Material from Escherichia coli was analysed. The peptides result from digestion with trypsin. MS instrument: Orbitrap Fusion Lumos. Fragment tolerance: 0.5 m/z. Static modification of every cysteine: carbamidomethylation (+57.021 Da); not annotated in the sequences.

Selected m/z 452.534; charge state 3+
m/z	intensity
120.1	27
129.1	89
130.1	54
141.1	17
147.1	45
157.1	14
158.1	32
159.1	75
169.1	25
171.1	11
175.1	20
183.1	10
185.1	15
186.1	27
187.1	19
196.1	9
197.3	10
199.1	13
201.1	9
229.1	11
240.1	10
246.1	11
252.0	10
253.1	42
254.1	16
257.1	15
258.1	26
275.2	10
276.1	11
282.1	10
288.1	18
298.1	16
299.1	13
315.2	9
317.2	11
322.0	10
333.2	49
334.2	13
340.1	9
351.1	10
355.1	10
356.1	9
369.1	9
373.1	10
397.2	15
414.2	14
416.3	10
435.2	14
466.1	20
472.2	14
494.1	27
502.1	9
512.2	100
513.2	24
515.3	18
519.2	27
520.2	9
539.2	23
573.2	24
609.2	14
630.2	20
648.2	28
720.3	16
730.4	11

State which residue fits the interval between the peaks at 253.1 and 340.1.
The spacing of 87.0 matches serine (S), whose residue mass is 87.0.

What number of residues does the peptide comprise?
It has 12 residues.

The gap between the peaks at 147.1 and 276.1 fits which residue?
Observed difference: 129.0. Matching residue: glutamate (E). Residue mass: 129.0.

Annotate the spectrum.
y1-H2O at 129.1 | y1 at 147.1 | immonium W at 159.1 | b4++ at 199.1 | b2 at 253.1 | y2-H2O at 258.1 | y2 at 276.1 | y3 at 333.2 | b3 at 340.1 | b4 at 397.2 | b5-H2O at 494.1 | b5 or b9++ at 512.2 | y4 at 519.2 | y4 13C at 520.2 | b6 at 609.2 | y5-H2O at 630.2 | y5 at 648.2

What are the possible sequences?
HDSGDPVEWGEK
Reliability: 99%

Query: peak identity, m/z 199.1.
That peak, m/z 199.1, is b4++: the first 4 residues (HDSG), charge 2+.

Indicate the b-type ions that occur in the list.
b2, b3, b4 and b6.